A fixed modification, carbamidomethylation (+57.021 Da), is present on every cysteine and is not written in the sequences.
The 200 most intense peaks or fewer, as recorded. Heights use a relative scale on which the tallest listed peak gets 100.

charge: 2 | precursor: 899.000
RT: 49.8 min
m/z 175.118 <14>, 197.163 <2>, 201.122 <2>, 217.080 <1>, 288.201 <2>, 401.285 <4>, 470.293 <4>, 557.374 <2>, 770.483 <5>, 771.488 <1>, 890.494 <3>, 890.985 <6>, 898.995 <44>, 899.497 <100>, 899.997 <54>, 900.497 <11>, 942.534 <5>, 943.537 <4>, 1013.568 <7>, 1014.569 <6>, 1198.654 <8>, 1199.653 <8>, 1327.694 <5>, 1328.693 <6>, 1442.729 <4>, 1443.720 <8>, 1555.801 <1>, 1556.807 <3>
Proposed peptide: KLLDEGQAGDNVGVLLR
Est. probability: 0.99
Theoretical neutral mass: 1795.9792 Da
Share of listed intensity explained: 40%
Assignments:
175.118  y1
288.201  y2
401.285  y3
557.374  y5
770.483  y7
942.534  y9
1013.568  y10
1198.654  y12
1327.694  y13
1442.729  y14
1555.801  y15
470.293  b4
898.995  precursor++
771.488  y7 iso1
943.537  y9 iso1
1014.569  y10 iso1
1199.653  y12 iso1
1328.693  y13 iso1

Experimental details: Proteins were digested with trypsin. Mass spectrometer used: Q Exactive.